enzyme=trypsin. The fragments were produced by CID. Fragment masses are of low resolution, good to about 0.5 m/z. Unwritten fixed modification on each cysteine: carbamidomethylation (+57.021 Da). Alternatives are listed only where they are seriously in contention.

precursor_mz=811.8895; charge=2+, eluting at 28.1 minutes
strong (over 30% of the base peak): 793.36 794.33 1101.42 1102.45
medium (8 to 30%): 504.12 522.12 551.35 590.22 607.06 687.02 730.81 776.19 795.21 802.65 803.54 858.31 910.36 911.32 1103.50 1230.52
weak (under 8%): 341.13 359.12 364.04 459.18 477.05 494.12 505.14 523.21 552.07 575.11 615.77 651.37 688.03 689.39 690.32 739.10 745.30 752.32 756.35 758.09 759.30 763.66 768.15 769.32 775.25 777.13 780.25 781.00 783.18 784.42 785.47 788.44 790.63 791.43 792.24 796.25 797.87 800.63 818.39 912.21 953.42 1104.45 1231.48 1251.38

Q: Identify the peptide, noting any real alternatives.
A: YSAAEPGEEVSMKPK
Estimated confidence: very high, 99%
Lower-ranked matches: none in contention

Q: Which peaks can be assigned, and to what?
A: 1101.42 y10, 1102.45 y10 13C, 687.02 y13^2+, 802.65 precursor-H2O^2+, 522.12 b5, 551.35 y10^2+, 1230.52 y11, 730.81 y14^2+, 504.12 b5-H2O, 590.22 y5, 494.12 a5, 651.37 y12^2+, 523.21 b5 13C, 615.77 y11^2+, 818.39 y7, 1231.48 y11 13C, 689.39 y6, 1251.38 b12

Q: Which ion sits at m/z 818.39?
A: m/z: 818.39 | Ion: y7 | Description: the last 7 residues (EVSMKPK), charge 1+